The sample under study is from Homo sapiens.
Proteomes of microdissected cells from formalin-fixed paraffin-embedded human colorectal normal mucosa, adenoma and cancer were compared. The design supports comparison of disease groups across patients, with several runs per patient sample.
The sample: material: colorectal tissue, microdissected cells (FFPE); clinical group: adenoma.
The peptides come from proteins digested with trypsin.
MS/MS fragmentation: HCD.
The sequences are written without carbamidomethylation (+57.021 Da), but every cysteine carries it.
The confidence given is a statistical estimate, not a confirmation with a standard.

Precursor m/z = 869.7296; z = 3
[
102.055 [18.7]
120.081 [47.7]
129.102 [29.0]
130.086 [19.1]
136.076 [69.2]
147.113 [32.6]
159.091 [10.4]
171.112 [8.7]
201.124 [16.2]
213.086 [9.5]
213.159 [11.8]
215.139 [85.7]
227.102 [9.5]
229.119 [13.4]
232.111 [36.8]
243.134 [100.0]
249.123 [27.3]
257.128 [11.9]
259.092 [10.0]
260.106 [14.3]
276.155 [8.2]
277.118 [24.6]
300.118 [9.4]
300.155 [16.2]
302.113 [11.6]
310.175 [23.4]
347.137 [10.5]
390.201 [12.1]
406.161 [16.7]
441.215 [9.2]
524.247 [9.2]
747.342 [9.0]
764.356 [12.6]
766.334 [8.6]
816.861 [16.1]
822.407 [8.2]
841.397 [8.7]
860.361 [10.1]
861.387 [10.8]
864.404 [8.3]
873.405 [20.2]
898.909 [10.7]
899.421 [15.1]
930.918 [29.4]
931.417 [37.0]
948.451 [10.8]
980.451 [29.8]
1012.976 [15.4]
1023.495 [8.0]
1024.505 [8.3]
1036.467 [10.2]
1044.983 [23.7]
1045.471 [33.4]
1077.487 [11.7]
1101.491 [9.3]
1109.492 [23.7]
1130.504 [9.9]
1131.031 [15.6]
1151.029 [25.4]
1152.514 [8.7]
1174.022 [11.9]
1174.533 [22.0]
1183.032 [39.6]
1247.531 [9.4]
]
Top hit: IEFEEVDITM[Oxidation]SEEQRQWMYK
Est. probability: 98%
Modified residues: oxidation on M10
Error: +0.0 ppm
Share of listed intensity explained: 73%
Bond coverage: 12 of 19
Taxon: Homo sapiens
Order taken from the database: M10-W17
Peak annotations: 102.06: immonium E, 120.08: immonium F, 129.10: y1-H2O+, 130.09: y1-NH3+, 136.08: immonium Y, 147.11: y1+, 159.09: immonium W, 201.12: int EV-CO, 215.14: a2+, 229.12: int EV, 243.13: b2+, 249.12: int EF-CO, 259.09: int EE, 277.12: int EF, 310.18: y2+, 390.20: b3+, 406.16: int EFE, 441.22: y3+, 766.33: y11++, 816.86: y12++, 864.40: y13-H2O++, 873.41: y13++, 930.92: y14++, 931.42: y14++ isotope, 948.45: y15-CH4SO++, 980.45: y15++, 1012.98: y16-CH4SO++, 1036.47: y16-NH3++, 1044.98: y16++, 1077.49: y17-CH4SO++, 1109.49: y17++, 1151.03: y18-CH4SO++, 1174.02: y18-H2O++, 1174.53: y18-H2O++ isotope, 1183.03: y18++, 1247.53: y19++